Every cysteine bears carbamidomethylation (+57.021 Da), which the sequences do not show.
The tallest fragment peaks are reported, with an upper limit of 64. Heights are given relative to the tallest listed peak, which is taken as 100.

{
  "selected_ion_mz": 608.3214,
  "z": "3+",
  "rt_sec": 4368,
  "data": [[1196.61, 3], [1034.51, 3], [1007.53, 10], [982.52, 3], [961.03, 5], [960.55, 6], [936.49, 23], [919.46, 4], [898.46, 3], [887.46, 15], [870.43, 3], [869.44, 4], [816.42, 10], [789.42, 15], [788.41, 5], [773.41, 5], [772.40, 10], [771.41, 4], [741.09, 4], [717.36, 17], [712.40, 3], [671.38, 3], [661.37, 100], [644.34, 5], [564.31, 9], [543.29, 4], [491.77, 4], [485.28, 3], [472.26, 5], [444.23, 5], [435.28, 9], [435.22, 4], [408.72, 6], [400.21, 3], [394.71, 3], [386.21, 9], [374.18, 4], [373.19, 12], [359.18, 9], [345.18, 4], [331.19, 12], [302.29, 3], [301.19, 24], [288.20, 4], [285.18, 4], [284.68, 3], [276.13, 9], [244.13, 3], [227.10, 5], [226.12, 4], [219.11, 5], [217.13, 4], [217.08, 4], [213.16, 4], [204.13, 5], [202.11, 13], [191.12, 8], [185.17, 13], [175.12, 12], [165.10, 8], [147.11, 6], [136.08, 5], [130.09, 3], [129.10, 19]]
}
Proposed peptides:
1) TDKPFQVAFQPEFLR	99%
Elemental formula: C86H127N21O23; Calculated mass: 1821.9414 Da; Precursor mass error: +0.5 ppm; Matched intensity: 63%; Protein match: GDP-mannose 6-dehydrogenase (ALGD2, D7FM80); Organism: Ectocarpus siliculosus
Explained peaks:
175.12,y1
191.12,AF-CO internal
217.08,b2
219.11,AF internal
226.12,QP internal
227.10,PE internal
244.13,DK internal
276.13,FQ internal
288.20,y2
331.19,y5^2
359.18,b6^2
373.19,PFQ internal
386.21,y6-H2O^2
408.72,b7^2
444.23,b8^2
472.26,PFQV internal
564.31,y4
644.34,y5-NH3
661.37,y5
717.36,b6
771.41,y6-H2O
772.40,y6-NH3
789.42,y6
816.42,b7
869.44,b8-H2O
870.43,b8-NH3
887.46,b8
919.46,y7-NH3
936.49,y7
1007.53,y8

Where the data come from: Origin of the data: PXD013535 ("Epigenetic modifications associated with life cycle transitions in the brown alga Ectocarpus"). Organism of origin: Ectocarpus siliculosus. Experimental condition: strain: Ec32; material: histones from isolated nuclei; extract: acid-extracted histones, SDS-PAGE gel band, protease digest. Peptides were generated by digestion with trypsin. Spectra were recorded on Q Exactive HF-X using HCD fragmentation.